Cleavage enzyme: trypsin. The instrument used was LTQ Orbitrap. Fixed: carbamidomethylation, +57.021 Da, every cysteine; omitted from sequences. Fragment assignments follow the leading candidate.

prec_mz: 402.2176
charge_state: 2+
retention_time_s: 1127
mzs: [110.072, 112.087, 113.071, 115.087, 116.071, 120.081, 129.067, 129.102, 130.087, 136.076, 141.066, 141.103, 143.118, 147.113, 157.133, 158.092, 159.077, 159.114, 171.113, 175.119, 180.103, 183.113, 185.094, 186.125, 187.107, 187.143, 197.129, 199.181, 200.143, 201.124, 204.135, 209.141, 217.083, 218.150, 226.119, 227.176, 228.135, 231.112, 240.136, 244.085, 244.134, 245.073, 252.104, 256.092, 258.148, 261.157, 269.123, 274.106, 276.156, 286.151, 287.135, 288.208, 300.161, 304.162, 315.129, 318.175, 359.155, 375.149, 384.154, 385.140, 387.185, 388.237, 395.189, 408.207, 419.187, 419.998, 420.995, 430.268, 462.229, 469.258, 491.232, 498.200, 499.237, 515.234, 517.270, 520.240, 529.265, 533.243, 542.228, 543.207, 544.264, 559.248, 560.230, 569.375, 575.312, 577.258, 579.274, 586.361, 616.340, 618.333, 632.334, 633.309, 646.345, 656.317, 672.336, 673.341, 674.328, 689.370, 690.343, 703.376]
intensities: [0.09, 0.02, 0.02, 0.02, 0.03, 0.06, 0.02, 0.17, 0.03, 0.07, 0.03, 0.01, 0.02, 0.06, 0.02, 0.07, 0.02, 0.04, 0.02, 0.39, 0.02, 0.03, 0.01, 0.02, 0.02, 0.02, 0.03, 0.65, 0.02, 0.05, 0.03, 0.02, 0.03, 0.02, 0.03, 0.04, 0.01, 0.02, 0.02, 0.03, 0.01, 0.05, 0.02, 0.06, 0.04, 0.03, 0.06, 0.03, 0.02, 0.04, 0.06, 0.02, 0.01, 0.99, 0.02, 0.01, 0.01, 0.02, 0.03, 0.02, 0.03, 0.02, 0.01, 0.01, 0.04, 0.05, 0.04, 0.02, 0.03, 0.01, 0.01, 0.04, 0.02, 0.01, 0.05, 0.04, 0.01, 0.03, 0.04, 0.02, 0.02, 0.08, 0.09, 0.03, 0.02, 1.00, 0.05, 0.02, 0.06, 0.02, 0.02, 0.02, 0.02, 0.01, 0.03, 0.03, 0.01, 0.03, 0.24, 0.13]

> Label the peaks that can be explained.
112.087  immonium R-NH3
141.066  int. GT-H2O
143.118  int. IG-CO
158.092  y1-NH3
159.077  int. GT
171.113  int. IG
175.119  y1
199.181  a2
217.083  int. TD
227.176  b2
256.092  int. GTD-H2O
274.106  int. GTD
286.151  y2-H2O
287.135  y2-NH3
304.162  y2
419.187  y3
520.240  y4
559.248  y5-H2O
560.230  y5-NH3
577.258  y5
672.336  y6-H2O
690.343  y6

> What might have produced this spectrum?
LIGTDER, 0.99

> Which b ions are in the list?
b2.

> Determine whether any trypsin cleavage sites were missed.
No.